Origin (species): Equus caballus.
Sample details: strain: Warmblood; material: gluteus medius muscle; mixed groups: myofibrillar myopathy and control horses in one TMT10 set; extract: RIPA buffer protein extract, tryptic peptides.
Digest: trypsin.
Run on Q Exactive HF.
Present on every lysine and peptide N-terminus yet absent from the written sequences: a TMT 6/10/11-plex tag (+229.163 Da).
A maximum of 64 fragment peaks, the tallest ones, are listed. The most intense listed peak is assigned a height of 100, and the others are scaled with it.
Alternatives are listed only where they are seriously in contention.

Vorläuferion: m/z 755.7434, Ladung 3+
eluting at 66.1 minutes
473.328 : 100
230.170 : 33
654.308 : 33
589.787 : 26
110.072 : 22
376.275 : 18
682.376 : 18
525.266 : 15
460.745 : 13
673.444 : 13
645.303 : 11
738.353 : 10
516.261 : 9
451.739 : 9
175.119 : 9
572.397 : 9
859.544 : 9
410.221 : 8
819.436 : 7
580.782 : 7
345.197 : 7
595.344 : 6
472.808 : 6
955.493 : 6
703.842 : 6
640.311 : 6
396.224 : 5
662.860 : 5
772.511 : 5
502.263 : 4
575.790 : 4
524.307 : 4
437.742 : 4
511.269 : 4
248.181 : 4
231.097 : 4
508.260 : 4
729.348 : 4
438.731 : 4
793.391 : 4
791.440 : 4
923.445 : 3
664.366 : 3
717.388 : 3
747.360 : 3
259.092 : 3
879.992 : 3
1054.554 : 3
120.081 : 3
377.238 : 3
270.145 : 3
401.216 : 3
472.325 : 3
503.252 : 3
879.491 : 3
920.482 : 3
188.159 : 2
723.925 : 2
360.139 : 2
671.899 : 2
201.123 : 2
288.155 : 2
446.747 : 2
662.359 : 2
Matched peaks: y1 +K (376.275); y2 +P (473.328); y3 +V (572.397); y4 +T (673.444); y5 +V (772.511); y6 +S (859.544); b1 +F (377.238); b2 +F (524.307); b3 +A (595.344); b4 +S (682.376); b5 +H (819.436); b5^2 (410.221); b6 +T (920.482); b6^2 (460.745); b7^2 +E (525.266); b8^2 +E (589.787); b9^2 +E (654.308); b10^2 +V (703.842); b11^2 +S (747.360); b4-18 (664.366); b5-18^2 (401.216); b6-18^2 (451.739); b7-18^2 (516.261); b8-18^2 (580.782); b9-18^2 (645.303); b11-18^2 (738.353); a5 (791.440); internal VT (201.123); internal TE (231.097); internal EE (259.092); internal SVT-18 (270.145); internal SVT (288.155); internal TEE (360.139); H immonium (110.072); F immonium (120.081); cleaved tag (230.170)
Possible peptides:
1. FFASHTEEEVSVTVPK - high
Modified residues: only the fixed ones | Calculated monoisotopic mass: 2264.2094 Da | Share of listed intensity explained: 79% | Bond coverage: 15 of 15 | From protein: Titin (TTN, A0A5F5PKC5) | Residues: 9103-9118 | Protein's organism: Equus caballus | Measured neutral mass: 2264.208 Da | Residues the ladder does not order: none